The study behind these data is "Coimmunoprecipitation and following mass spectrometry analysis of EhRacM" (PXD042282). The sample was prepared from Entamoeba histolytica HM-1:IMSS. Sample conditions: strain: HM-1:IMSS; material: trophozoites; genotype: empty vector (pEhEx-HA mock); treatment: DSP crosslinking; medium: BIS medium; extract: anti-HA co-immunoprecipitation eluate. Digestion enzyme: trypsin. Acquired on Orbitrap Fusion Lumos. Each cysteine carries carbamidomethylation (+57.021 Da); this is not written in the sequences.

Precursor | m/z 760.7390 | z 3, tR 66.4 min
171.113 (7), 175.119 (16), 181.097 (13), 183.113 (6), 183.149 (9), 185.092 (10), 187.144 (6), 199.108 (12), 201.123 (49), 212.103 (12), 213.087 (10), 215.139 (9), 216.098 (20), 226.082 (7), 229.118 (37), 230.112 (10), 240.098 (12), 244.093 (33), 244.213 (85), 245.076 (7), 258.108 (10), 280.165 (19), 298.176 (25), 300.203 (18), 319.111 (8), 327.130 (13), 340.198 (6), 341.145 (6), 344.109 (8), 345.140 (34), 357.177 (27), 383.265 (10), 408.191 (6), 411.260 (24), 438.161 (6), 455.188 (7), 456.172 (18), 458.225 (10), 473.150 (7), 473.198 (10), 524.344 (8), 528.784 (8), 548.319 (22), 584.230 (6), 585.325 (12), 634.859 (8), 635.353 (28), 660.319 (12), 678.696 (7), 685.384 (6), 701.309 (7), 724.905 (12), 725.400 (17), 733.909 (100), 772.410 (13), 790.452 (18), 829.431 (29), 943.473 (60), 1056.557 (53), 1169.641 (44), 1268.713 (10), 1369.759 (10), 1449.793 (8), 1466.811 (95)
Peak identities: 175.119: y1 +R | 548.319: y4 +PLY | 635.353: y5 +S | 772.410: y6 +H | 829.431: y7 +G | 943.473: y8 +N | 1056.557: y9 +I | 528.784: y9^2+ | 1169.641: y10 +I | 585.325: y10^2+ | 1268.713: y11 +V | 634.859: y11^2+ | 1369.759: y12 +T | 685.384: y12^2+ | 1466.811: y13 +P | 733.909: y13^2+ | 790.452: y14^2+ +I | 229.118: b2 +VE | 357.177: b3 +Q | 458.225: b4 +T | 701.309: b6 +NE | 1449.793: y13-NH3 | 724.905: y13-H2O^2+ | 725.400: y13-NH3^2+ | 201.123: a2 | 171.113: internal PT-CO | 181.097: internal PT-H2O | 185.092: internal SP | 199.108: internal PT | 212.103: internal QT-H2O | 216.098: internal TN | 226.082: internal NE-H2O | 230.112: internal QT | 240.098: internal EQ-H2O | 244.093: internal NE | 258.108: internal EQ | 280.165: internal PTV-H2O | 298.176: internal PTV | 327.130: internal TNE-H2O | 345.140: internal TNE | 411.260: internal IPTV | 473.198: internal EQTN | 524.344: internal PTVII
Possible sequences:
1. VEQTNEIPTVIINGHSPLYR - 0.99
Mods: none; Molecular formula: C101H162N28O32; Calculated monoisotopic mass: 2279.1910 Da; Precursor error: +1.8 ppm; Order not shown by the fragments: V1-E2, N5-E6, P17-Y19